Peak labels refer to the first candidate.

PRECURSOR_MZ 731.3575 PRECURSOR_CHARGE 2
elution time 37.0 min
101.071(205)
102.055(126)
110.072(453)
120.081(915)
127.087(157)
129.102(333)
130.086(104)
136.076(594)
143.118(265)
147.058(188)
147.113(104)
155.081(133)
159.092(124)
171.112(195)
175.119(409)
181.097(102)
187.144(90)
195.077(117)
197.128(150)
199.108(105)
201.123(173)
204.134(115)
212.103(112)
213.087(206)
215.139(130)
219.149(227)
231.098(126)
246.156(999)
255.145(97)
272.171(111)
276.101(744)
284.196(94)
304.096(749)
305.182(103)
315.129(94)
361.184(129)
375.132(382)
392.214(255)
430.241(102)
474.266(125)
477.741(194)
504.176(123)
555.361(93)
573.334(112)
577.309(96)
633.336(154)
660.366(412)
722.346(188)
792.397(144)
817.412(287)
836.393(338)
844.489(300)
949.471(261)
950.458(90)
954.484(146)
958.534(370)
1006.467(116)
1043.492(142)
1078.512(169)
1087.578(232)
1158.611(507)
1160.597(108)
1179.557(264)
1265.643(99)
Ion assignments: 102.055 is immonium E; 147.058 is a1; 175.119 is y1; 246.156 is y2; 276.101 is a2; 304.096 is b2; 315.129 is int AEN; 361.184 is y3; 375.132 is b3; 474.266 is y4; 504.176 is b4; 573.334 is y5; 660.366 is y6; 722.346 is prec-H2O++; 844.489 is y8; 958.534 is y9; 1087.578 is y10; 1158.611 is y11
Peptide matches:
* (+43.01)-MEAENLASVIDAR: very likely, 85%
Chemical formula: C59H100N18O23S; Calculated mass: 1460.6929 Da; Precursor error: +5.1 ppm; Cleavages seen: 10 of 12; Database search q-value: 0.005; From protein: U3 small nucleolar RNA-associated protein 25 homolog (UTP25, Q68CQ4); Organism: Homo sapiens; Measured neutral mass: 1460.700 Da; Order not fixed by the main ion series: M1-E2, L6-A7

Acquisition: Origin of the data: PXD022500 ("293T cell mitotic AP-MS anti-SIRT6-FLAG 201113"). Sample source (organism): Homo sapiens. The sample: strain: HEK293T; material: cells; treatment: paclitaxel (mitotic arrest); time: mitosis; medium: DMEM with 10% fetal bovine serum; extract: anti-FLAG immunoprecipitation, in-gel digest. Digestion enzyme: trypsin. These are HCD spectra acquired on Q Exactive HF.